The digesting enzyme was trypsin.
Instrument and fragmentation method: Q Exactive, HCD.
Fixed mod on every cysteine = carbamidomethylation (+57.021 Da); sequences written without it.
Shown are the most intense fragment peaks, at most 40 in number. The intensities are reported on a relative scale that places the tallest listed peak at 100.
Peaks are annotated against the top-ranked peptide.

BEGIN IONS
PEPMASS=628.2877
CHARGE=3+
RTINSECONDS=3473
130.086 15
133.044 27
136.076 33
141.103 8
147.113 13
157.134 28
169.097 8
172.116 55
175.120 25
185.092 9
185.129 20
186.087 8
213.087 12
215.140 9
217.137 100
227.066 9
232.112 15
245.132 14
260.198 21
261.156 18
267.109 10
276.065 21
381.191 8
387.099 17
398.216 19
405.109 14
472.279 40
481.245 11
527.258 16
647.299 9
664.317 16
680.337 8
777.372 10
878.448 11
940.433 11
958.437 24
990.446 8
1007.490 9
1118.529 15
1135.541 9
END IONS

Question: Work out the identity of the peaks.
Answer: 217.137 -> a2; 133.044 -> imm. C(cam); 398.216 -> y3; 261.156 -> y2; 387.099 -> EDC-H2O internal; 527.258 -> y4; 664.317 -> y5; 1118.529 -> y9-NH3; 130.086 -> y1-NH3; 405.109 -> EDC internal; 245.132 -> b2; 147.113 -> y1; 878.448 -> y7; 1007.490 -> y8; 1135.541 -> y9; 381.191 -> y3-NH3

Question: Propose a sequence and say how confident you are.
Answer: MLEDCVQETIHEHNK
Probability correct: 99%

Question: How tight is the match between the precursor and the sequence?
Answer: theoretical_mz=628.2856; error=+3.4 ppm.

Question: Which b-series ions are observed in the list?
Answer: b2.